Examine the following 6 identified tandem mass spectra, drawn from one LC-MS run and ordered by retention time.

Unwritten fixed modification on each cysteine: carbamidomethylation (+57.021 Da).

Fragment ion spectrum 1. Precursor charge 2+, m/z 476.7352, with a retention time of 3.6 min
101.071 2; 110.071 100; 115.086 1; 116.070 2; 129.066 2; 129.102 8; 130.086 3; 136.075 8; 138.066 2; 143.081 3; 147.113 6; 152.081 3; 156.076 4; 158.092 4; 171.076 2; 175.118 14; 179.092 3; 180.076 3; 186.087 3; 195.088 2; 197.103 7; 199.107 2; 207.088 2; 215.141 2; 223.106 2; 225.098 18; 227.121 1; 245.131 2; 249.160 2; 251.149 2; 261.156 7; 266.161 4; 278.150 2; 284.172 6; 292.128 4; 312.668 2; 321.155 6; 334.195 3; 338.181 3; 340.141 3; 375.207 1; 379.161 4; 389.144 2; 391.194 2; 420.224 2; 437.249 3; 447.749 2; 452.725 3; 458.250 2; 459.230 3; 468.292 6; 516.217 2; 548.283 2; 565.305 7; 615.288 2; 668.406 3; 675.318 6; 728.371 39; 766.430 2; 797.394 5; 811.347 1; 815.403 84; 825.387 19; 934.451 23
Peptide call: HSYQVYR
Match probability: 99%
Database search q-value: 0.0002
Annotated peaks:
101.071  imm(Q)
110.071  imm(H)
136.075  imm(Y)
158.092  y1-NH3
175.118  y1
197.103  a2
207.088  b2-H2O
225.098  b2
292.128  internal-YQ
321.155  y2-NH3
338.181  y2
379.161  internal-SYQ
391.194  internal-YQV
420.224  y3-NH3
437.249  y3
516.217  b4
548.283  y4-NH3
565.305  y4
615.288  b5
728.371  y5
797.394  y6-H2O
815.403  y6

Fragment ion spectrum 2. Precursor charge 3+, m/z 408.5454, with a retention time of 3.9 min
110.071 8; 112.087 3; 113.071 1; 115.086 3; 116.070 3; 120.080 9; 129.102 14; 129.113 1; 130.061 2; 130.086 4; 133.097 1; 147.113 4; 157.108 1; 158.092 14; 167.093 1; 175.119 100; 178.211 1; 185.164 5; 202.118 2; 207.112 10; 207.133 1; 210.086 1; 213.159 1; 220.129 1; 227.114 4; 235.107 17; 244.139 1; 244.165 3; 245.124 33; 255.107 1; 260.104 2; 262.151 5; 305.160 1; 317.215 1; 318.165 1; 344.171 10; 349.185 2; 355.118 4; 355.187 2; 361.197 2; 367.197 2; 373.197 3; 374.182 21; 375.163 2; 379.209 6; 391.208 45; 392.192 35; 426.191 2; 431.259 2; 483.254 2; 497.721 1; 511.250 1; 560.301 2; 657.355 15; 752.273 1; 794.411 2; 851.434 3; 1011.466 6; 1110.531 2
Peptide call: IVCGHPEGGGLK
Match probability: 90%
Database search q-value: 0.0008
Annotated peaks:
110.071  imm(H)
129.102  y1-H2O
130.086  y1-NH3
147.113  y1
185.164  a2
213.159  b2
317.215  y3
431.259  y5
497.721  y10-NH3^2+
560.301  y6
657.355  y7
794.411  y8
851.434  y9
1011.466  y10
1110.531  y11

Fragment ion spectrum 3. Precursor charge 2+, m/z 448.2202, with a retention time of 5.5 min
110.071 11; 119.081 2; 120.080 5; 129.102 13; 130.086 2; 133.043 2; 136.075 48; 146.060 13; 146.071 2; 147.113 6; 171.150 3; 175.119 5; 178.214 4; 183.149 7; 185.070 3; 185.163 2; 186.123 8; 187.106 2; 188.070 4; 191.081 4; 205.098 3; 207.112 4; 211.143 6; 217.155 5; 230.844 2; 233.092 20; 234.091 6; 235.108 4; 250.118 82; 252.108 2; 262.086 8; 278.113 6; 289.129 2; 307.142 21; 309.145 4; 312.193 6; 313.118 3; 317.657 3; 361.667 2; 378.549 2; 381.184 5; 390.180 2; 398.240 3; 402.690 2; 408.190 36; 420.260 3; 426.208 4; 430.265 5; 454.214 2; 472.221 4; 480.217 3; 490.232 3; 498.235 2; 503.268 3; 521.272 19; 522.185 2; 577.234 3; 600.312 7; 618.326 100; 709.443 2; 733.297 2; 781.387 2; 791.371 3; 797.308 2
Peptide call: NYPLTCK
Match probability: 99%
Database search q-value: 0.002
Annotated peaks:
129.102  y1-H2O
130.086  y1-NH3
133.043  imm(C(cam))
136.075  imm(Y)
147.113  y1
183.149  internal-PL-CO
211.143  internal-PL
234.091  internal-TC-CO
250.118  a2
262.086  internal-TC
278.113  b2
289.129  y2-H2O
307.142  y2
312.193  internal-PLT
390.180  y3-H2O
408.190  y3
472.221  internal-PLTC
503.268  y4-H2O
521.272  y4
600.312  y5-H2O
618.326  y5
781.387  y6

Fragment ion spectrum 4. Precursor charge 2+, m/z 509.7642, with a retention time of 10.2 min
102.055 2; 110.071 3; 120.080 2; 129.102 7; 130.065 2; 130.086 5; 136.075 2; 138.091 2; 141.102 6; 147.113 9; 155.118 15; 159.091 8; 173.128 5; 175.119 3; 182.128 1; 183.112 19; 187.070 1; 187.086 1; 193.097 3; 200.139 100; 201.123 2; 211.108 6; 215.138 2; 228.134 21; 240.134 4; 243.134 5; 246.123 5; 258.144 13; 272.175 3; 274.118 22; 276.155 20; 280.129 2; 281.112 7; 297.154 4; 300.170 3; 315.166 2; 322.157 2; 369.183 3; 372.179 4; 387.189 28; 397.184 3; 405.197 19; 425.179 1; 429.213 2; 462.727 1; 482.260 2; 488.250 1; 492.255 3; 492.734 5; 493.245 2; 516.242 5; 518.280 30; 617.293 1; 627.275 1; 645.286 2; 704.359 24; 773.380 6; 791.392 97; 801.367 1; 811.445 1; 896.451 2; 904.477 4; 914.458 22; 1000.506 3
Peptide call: NLSWLEEK
Match probability: 99%
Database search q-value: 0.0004
Annotated peaks:
102.055  imm(E)
129.102  y1-H2O
130.086  y1-NH3
147.113  y1
159.091  imm(W)
173.128  internal-LS-CO
183.112  internal-LS-H2O
200.139  a2
201.123  internal-LS
211.108  b2-NH3
215.138  internal-LE-CO
228.134  b2
243.134  internal-LE
246.123  internal-SW-CO
258.144  y2-H2O
272.175  internal-WL-CO
274.118  internal-SW
276.155  y2
297.154  b3-H2O
300.170  internal-WL
315.166  b3
372.179  internal-LEE
387.189  y3-H2O
405.197  y3
429.213  internal-WLE
516.242  internal-SWLE
518.280  y4
704.359  y5
773.380  y6-H2O
791.392  y6
904.477  y7

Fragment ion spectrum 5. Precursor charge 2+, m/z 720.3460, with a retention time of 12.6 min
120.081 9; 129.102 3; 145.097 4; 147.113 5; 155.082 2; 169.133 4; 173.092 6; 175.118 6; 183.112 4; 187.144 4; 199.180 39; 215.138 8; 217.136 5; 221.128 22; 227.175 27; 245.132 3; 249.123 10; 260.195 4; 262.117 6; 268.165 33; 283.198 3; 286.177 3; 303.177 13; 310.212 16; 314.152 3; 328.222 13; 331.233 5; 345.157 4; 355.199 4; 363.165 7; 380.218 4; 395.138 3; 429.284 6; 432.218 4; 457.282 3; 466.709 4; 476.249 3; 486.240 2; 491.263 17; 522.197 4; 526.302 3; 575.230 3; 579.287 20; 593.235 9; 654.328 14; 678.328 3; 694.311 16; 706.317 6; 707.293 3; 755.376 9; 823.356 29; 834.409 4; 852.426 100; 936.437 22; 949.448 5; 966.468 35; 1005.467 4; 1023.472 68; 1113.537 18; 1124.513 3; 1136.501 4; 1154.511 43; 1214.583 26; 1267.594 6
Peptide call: ATIMSLEDFEQR
Match probability: 99%
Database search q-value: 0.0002
Annotated peaks:
120.081  imm(F)
145.097  a2
155.082  b2-H2O
173.092  b2
175.118  y1
268.165  b3-H2O
286.177  b3
303.177  y2
432.218  y3
486.240  b5-H2O
579.287  y4
694.311  y5
823.356  y6
936.437  y7
1005.467  y8-H2O
1023.472  y8
1136.501  y9-H2O
1154.511  y9
1267.594  y10

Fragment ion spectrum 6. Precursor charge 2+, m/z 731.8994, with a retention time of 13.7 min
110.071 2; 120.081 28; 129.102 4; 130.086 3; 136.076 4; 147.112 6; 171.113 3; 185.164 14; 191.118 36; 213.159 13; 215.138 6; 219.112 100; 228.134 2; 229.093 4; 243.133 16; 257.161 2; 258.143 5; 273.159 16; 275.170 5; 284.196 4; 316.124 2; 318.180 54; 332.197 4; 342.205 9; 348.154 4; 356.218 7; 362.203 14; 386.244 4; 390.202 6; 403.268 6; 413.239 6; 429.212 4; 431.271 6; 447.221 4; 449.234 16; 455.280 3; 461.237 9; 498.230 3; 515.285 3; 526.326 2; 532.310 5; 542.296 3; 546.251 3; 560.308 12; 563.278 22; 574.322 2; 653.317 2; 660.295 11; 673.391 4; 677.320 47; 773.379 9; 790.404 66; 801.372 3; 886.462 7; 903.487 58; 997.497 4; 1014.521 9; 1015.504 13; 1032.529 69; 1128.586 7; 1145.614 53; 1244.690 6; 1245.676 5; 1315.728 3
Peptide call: FAVLEILNNSSQK
Match probability: 99%
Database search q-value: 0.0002
Annotated peaks:
120.081  imm(F)
129.102  y1-H2O
130.086  y1-NH3
147.112  y1
171.113  internal-AV
185.164  internal-VL-CO
191.118  a2
213.159  internal-VL
215.138  internal-LE-CO
219.112  b2
228.134  internal-LN
229.093  internal-NN
243.133  internal-LE
257.161  y2-H2O
258.143  y2-NH3
275.170  y2
284.196  internal-AVL
316.124  internal-NNS
318.180  b3
356.218  internal-LEI
362.203  y3
413.239  internal-AVLE
429.212  internal-LNNS
449.234  y4
532.310  a5
542.296  b5-H2O
546.251  y5-NH3
560.308  b5
563.278  y5
660.295  y6-NH3
673.391  b6
677.320  y6
773.379  y7-NH3
790.404  y7
886.462  y8-NH3
903.487  y8
1014.521  y9-H2O
1015.504  y9-NH3
1032.529  y9
1128.586  y10-NH3
1145.614  y10
1244.690  y11
1315.728  y12

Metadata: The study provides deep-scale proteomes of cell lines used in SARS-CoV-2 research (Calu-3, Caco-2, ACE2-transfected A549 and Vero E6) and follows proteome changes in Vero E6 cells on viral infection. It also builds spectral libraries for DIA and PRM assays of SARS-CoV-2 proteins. The enzyme used for digestion was trypsin. Measured on Orbitrap Fusion Lumos.